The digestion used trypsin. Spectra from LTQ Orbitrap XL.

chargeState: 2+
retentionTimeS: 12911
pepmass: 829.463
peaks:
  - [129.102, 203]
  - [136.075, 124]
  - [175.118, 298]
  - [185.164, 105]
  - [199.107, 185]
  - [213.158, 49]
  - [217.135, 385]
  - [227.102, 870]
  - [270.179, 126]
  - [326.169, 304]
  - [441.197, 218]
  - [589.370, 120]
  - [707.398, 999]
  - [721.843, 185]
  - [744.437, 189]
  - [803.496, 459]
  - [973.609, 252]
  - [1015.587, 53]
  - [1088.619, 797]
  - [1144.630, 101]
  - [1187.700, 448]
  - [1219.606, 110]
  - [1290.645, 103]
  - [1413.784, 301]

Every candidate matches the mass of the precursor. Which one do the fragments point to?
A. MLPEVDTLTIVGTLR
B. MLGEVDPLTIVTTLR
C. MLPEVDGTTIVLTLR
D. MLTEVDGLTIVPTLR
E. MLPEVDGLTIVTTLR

The answer is E, MLPEVDGLTIVTTLR.

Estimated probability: 0.99
Fragment annotation: 175.118 -> y1, 589.370 -> y5, 803.496 -> y7, 973.609 -> y9, 1088.619 -> y10, 1187.700 -> y11, 1413.784 -> y13, 707.398 -> y13++, 217.135 -> a2, 185.164 -> internal IV-CO, 199.107 -> internal PE-CO, 213.158 -> internal IV, 227.102 -> internal PE, 326.169 -> internal PEV, 441.197 -> internal PEVD